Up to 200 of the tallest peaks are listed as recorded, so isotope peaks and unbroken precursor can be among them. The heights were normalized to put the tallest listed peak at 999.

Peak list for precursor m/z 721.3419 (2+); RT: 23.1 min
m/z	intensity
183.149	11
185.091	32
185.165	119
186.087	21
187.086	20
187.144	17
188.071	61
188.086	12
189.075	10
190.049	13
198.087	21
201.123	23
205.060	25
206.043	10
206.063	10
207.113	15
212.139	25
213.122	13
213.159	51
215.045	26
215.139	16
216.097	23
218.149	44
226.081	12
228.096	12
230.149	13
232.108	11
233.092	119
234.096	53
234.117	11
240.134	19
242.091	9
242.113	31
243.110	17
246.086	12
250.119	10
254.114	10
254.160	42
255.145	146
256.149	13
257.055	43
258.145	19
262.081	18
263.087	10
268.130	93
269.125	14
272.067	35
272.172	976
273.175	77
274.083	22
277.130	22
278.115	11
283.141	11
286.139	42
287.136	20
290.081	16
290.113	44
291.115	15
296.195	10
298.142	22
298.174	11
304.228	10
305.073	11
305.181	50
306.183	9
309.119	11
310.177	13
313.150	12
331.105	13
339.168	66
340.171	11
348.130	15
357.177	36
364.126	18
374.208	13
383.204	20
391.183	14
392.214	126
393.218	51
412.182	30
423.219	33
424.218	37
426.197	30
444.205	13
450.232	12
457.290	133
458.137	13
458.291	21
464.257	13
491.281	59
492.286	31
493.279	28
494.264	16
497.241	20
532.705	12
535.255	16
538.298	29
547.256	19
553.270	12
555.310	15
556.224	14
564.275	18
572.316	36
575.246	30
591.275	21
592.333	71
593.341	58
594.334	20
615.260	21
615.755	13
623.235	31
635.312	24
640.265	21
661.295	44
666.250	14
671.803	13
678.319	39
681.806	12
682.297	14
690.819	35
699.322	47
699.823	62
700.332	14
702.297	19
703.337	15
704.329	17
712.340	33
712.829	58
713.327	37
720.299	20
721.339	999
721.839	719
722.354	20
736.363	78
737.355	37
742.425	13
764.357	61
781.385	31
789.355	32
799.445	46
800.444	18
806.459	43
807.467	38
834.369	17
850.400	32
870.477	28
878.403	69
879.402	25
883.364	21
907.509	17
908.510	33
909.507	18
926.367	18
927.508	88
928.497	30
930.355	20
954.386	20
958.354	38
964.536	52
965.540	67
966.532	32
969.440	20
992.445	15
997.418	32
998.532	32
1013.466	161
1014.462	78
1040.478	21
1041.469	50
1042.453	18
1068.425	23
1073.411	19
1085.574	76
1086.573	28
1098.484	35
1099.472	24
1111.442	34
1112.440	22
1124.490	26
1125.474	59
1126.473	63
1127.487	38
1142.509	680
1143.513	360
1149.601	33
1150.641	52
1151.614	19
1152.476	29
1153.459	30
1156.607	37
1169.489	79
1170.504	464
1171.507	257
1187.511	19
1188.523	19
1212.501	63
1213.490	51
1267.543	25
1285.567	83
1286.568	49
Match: VITNANENYEPR plus a sodium ion in place of a proton (+21.982 Da), site not determined - good, 90%
Marked peaks:
| m/z | ion |
|---|---|
| 272.172 | y2 |
| 564.275 | y4 |
| 678.319 | y5 |
| 615.260 | y10(2+) |
| 671.803 | y11(2+) |
| 213.159 | b2 |
| 764.357 | b7 |
| 878.403 | b8 |
| 1041.469 | b9 |
| 1170.504 | b10 |
| 1267.543 | b11 |
| 254.160 | y2-H2O |
| 255.145 | y2-NH3 |
| 383.204 | y3-H2O |
| 547.256 | y4-NH3 |
| 661.295 | y5-NH3 |
| 926.367 | y7-NH3 |
| 1111.442 | y9-NH3 |
| 556.224 | y9-NH3(2+) |
| 1212.501 | y10-NH3 |
| 296.195 | b3-H2O |
| 1152.476 | b10-H2O |
| 1153.459 | b10-NH3 |
| 185.165 | a2 |
| 736.363 | a7 |
| 850.400 | a8 |
| 1013.466 | a9 |
| 1142.509 | a10 |
| 712.340 | prec-H2O(2+) |
| 712.829 | prec-NH3(2+) |
| 721.339 | prec(2+) |
| 269.125 | int. TNA-H2O |
| 287.136 | int. TNA |
| 256.149 | y2-NH3 iso1 |
| 273.175 | y2 iso1 |
| 713.327 | prec-NH3(2+) iso1 |
| 721.839 | prec(2+) iso1 |
| 879.402 | b8 iso1 |
| 1014.462 | a9 iso1 |
| 1112.440 | y9-NH3 iso1 |
| 1143.513 | a10 iso1 |
| 1171.507 | b10 iso1 |

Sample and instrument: The peptides result from digestion with trypsin. Instrument: Q Exactive (fragmentation by HCD).